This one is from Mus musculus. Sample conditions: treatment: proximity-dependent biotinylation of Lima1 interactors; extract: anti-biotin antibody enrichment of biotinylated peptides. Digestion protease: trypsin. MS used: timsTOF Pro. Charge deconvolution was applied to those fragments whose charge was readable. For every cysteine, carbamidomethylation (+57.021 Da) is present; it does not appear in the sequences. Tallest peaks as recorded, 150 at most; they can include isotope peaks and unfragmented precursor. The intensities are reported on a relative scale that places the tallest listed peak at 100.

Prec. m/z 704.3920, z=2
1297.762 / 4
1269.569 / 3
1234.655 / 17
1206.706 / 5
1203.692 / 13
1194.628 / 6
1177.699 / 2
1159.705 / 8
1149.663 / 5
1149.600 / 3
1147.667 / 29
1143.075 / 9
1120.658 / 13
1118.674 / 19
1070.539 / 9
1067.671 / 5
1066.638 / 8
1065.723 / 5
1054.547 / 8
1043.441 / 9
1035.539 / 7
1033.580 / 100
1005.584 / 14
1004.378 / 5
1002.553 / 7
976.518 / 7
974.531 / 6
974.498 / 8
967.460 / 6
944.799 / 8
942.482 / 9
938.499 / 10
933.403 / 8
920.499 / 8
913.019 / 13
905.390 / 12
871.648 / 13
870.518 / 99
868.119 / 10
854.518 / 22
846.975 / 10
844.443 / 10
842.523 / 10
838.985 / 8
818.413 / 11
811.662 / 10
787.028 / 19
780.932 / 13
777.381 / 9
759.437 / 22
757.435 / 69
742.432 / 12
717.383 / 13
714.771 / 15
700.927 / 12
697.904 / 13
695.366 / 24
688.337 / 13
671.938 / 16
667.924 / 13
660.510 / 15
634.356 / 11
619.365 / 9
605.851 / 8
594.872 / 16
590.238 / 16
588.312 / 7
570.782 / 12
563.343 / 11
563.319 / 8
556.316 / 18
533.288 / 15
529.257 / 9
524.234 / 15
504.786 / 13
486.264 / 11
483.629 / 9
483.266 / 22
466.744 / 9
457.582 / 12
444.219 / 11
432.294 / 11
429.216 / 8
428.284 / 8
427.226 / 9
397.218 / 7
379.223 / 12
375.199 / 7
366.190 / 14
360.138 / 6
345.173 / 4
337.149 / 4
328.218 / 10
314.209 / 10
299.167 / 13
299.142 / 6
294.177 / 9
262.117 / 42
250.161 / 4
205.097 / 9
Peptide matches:
1. RPFGVSLLYIGW (confidence 0.60)
Fragment ions: b9 at 1033.580; b8 at 870.518; b7 at 757.435; y2 at 262.117; a9 at 1005.584; b11 at 1203.692; b7(2+) at 379.223; a8 at 842.523; int. SLL at 314.209; y1 at 205.097; y3 at 375.199